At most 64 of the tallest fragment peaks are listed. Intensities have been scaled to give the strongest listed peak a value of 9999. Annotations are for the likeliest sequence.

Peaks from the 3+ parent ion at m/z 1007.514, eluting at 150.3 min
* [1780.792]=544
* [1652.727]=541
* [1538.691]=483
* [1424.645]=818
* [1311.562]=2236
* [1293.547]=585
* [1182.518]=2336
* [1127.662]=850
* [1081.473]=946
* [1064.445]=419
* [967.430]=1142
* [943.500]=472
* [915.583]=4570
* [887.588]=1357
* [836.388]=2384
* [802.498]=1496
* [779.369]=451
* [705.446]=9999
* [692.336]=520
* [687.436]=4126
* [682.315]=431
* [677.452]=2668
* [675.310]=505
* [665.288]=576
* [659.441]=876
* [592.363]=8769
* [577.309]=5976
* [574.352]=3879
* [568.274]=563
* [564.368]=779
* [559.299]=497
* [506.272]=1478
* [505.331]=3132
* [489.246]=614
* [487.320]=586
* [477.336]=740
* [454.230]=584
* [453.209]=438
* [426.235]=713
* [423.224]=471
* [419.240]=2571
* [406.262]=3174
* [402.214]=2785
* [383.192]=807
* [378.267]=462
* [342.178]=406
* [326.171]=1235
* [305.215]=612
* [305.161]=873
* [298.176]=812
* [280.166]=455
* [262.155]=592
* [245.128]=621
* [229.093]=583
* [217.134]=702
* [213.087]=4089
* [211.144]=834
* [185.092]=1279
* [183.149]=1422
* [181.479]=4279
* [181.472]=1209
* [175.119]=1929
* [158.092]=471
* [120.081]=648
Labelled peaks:
mz,ion
120.081,immonium F
158.092,y1-NH3
175.119,y1
183.149,internal-LP-CO
185.092,internal-SP
211.144,internal-LP
213.087,internal-PD
229.093,internal-NN
245.128,y4-NH3++
280.166,internal-SLP-H2O
298.176,internal-SLP
305.161,y2-NH3
305.215,intact tag
326.171,internal-LPD
342.178,internal-NNL
378.267,a1
383.192,internal-PDLG
402.214,y3-NH3
406.262,b1
419.240,y3
423.224,internal-PLPD
454.230,internal-PDLGA
477.336,a2
487.320,b2-H2O
489.246,y4-NH3
505.331,b2
506.272,y4
559.299,y5-H2O
564.368,a3
568.274,internal-PDLGAN
574.352,b3-H2O
577.309,y5
592.363,b3
675.310,y6-NH3
677.452,a4
687.436,b4-H2O
692.336,y6
705.446,b4
779.369,y7
802.498,b5
836.388,y8
887.588,a6
915.583,b6
967.430,y9
1064.445,y10-NH3
1081.473,y10
1127.662,b8
1182.518,y11
1293.547,y12-H2O
1311.562,y12
1424.645,y13
1538.691,y14
1652.727,y15
1780.792,y17
Proposed sequence: [TMTpro]-TVSLPLPDLGANNLETNMGSDASPFR [0.99]
Mods: a TMTpro tag on the N-terminus
Calculated monoisotopic mass: 3019.5245 Da
Explained intensity: 90%
Cleavages seen: 22 of 25
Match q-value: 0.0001
Protein: tRNA (adenine(58)-N(1))-methyltransferase catalytic subunit TRMT61A (Trmt61a, Q80XC2)
Protein positions: 242-267
Precursor neutral mass: 3019.520 Da
Order not shown by the fragments: P7-D8, G10-A11, P24-F25

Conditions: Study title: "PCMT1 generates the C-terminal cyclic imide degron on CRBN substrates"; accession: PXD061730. Organisms in this study: Homo sapiens and Mus musculus. The sample: run type: fraction series; material: hippocampus; tmt channels: wild type and Crbn knockout mice (4 each); fraction: 14. Protein digestion was performed with trypsin. Note that the data were acquired on Orbitrap Eclipse with HCD fragmentation.